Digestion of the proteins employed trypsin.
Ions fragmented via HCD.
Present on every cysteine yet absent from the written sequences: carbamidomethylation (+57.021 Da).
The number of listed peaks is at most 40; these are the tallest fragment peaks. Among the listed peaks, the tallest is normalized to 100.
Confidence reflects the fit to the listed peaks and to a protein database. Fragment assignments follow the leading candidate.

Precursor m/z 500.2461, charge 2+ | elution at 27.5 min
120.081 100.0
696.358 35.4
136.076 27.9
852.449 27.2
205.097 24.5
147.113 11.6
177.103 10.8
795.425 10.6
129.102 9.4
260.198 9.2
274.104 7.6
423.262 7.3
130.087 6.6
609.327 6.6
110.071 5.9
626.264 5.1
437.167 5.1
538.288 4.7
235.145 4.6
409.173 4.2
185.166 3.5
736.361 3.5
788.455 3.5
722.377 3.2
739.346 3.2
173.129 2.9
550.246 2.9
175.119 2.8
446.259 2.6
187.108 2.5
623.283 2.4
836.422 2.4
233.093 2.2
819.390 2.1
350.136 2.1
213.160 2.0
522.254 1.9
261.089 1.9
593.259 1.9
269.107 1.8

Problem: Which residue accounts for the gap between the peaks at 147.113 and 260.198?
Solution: Gap of 113.085 observed, consistent with residue mass 113.084 for leucine or isoleucine (L/I).

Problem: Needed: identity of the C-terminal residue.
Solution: Lysine (K).

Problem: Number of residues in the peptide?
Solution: Residue count: 8.

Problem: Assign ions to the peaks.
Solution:
immonium F: 120.081
y1-H2O: 129.102
y1-NH3: 130.087
immonium Y: 136.076
y1: 147.113
y2: 260.198
b2-NH3: 261.089
y4: 446.259
y6: 722.377
y7-NH3: 819.390
y7: 836.422

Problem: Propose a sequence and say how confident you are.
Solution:
1. YNFEDALK	very high

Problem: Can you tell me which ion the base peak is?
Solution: The signal at m/z 120.081 is annotated immonium F: the immonium ion of phenylalanine.

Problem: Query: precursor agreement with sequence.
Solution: The error is +6.7 ppm relative to the theoretical m/z of 500.2427.